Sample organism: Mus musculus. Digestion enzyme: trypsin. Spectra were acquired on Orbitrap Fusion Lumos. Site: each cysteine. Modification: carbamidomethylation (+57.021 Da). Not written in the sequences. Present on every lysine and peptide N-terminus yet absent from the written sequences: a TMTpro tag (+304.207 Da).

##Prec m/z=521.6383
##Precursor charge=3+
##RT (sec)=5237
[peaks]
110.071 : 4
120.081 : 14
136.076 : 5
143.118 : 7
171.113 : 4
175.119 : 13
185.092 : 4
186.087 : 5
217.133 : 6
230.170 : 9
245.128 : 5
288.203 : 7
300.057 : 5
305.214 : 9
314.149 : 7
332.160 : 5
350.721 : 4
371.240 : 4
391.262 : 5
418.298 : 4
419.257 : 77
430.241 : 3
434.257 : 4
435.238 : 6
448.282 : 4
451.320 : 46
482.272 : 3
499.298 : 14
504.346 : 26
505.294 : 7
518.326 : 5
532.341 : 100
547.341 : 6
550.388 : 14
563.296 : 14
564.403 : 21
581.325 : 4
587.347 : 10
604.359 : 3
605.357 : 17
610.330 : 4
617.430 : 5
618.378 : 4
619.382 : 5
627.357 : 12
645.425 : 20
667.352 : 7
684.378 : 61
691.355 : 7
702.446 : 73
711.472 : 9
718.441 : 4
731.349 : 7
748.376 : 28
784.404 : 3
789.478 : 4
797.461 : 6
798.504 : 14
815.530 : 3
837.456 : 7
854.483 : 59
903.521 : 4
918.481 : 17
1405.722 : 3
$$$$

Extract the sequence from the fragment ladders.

Neutral mass 1561.893 Da (precursor m/z 521.6383, 3+).

y series read C-terminus first; origin at water plus a proton (19.018):
y1 175.119: +156.101 = R
y2 288.203: +113.084 = L/I
y3 435.238: +147.035 = M(+15.99)
y4 563.296: +128.058 = Q
y5 691.355: +128.059 = Q
y6 748.376: +57.021 = G
y8 918.481: +170.105 = tentatively A + V, or G + L/I, order unknown
From the final y ion to the whole peptide (MH+): 644.42 = residues not identified by this step

b series, read from the N-terminus, beginning at a proton (1.007):
b1 419.257: +418.250 = N with the terminal +304.21
b2 532.341: +113.084 = L/I
b3 645.425: +113.084 = L/I
b4 702.446: +57.021 = G
b5 815.530: +113.084 = L/I

The sequence assigned to this spectrum is NLLGLGQQM[+15.9949]LR, and its computed mass is 1561.893 Da. Caveat: nothing in these steps tells L from I.

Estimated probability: 0.99
Ions assigned: 143.118 = int(LG-CO); 171.113 = int(LG); 175.119 = y1; 186.087 = int(GQ); 288.203 = y2; 305.214 = cleaved tag; 371.240 = y3-CH4SO; 391.262 = a1; 419.257 = b1; 435.238 = y3; 499.298 = y4-CH4SO; 504.346 = a2; 532.341 = b2; 563.296 = y4; 617.430 = a3; 627.357 = y5-CH4SO; 645.425 = b3; 684.378 = y6-CH4SO; 691.355 = y5; 702.446 = b4; 731.349 = y6-NH3; 748.376 = y6; 797.461 = y7-CH4SO; 798.504 = b5-NH3; 815.530 = b5; 854.483 = y8-CH4SO; 918.481 = y8